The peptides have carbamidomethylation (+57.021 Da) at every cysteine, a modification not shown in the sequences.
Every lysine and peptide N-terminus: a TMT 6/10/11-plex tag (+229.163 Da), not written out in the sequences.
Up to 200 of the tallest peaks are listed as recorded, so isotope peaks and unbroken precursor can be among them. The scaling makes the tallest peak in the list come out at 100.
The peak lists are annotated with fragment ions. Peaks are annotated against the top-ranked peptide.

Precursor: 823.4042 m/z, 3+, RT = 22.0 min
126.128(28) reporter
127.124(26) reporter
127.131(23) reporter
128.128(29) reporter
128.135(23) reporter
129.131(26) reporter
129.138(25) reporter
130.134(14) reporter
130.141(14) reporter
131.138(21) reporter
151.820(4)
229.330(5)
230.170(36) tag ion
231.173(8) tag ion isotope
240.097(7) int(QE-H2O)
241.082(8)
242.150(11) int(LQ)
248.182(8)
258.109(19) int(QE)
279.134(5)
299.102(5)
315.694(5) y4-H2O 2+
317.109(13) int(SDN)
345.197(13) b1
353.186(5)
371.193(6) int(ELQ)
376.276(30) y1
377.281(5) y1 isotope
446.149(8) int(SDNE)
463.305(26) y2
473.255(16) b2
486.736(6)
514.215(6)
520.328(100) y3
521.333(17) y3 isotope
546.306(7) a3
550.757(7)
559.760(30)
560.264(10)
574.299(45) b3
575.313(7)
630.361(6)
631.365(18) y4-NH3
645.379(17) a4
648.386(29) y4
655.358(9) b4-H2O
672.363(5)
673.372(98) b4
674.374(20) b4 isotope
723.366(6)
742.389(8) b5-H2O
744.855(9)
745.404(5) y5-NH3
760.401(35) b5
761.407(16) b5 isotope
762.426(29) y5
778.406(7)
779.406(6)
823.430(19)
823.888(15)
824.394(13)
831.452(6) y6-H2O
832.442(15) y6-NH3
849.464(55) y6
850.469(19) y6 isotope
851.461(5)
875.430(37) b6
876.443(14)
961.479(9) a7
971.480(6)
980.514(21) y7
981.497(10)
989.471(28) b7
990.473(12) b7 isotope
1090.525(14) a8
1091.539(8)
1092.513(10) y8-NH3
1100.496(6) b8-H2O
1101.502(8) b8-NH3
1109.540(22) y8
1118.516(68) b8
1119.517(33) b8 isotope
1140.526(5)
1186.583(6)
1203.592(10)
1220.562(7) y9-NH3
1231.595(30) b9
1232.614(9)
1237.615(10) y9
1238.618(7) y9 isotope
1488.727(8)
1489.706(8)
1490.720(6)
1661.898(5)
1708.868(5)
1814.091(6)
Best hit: DQTVSDNELQEMSNQGSK, confident, 99%
Share of listed intensity explained: 81%
Cleavages seen: 17 of 17
Protein match: Clusterin (CLU, P10909)
Position in protein: 23-40
Organism: Homo sapiens
Observed mass: 2467.191 Da

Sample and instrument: Organism of origin: Homo sapiens. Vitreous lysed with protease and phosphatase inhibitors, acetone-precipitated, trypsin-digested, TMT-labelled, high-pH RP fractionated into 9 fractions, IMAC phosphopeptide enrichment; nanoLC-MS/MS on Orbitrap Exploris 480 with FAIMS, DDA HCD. Sample conditions: material: vitreous humor. Cleaved with trypsin. Recorded with HCD fragmentation (instrument: Orbitrap Exploris 480).